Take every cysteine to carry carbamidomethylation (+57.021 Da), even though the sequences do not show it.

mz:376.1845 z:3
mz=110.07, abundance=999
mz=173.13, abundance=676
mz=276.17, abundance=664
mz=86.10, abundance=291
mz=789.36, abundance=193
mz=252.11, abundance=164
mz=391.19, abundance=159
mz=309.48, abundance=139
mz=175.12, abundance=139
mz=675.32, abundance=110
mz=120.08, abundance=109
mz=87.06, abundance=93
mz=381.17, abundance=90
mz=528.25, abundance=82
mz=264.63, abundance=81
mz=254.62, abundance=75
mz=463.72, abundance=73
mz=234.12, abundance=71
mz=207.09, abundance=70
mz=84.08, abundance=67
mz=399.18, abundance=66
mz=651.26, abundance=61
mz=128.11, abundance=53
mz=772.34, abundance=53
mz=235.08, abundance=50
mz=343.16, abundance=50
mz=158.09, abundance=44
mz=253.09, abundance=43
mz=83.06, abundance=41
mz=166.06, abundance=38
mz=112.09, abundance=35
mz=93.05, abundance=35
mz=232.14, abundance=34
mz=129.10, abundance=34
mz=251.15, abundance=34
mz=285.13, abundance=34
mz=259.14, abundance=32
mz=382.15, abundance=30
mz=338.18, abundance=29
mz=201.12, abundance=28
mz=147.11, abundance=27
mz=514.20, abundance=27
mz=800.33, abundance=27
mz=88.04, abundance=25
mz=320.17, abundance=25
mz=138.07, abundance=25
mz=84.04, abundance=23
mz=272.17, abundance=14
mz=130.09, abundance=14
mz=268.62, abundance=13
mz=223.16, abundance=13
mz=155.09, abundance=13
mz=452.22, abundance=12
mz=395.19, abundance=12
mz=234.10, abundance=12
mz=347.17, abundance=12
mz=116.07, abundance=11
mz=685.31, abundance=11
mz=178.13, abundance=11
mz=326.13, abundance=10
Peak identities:
175.12,y1
276.17,y2
391.19,y3
528.25,y4
264.63,y4++
675.32,y5
789.36,y6
395.19,y6++
463.72,y7++
309.48,y7+++
347.17,y8+++
201.12,b2
452.22,b4
158.09,y1-NH3
259.14,y2-NH3
772.34,y6-NH3
320.17,b3-H2O
173.13,a2
223.16,int. LH-CO
251.15,int. LH
252.11,int. HN
253.09,int. HD
285.13,int. FH
399.18,int. HNF
514.20,int. NFHD
86.10,Imm-L/I
87.06,Imm-N
88.04,Imm-D
110.07,Imm-H
112.09,Imm-R-NH3
120.08,Imm-F
ID: SLHNFHDTR (0.99)
Mods: none
Chemical formula: C48H71N17O15
Theoretical neutral mass: 1125.5316 Da
Share of listed intensity explained: 81%
Protein: Septin (MEDL_22122, A0A8S3RF37)
Protein positions: 138-146
Taxon: Mytilus edulis
Precursor neutral mass: 1125.532 Da

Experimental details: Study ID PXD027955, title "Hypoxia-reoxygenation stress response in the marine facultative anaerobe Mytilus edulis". Source species: Mytilus edulis. The sample: material: digestive gland mitochondria; extract: phosphoprotein enrichment; treatment: hypoxia-reoxygenation (10 min anoxia, 15 min reoxygenation). Cleaved with trypsin. The measurements were made on Q Exactive.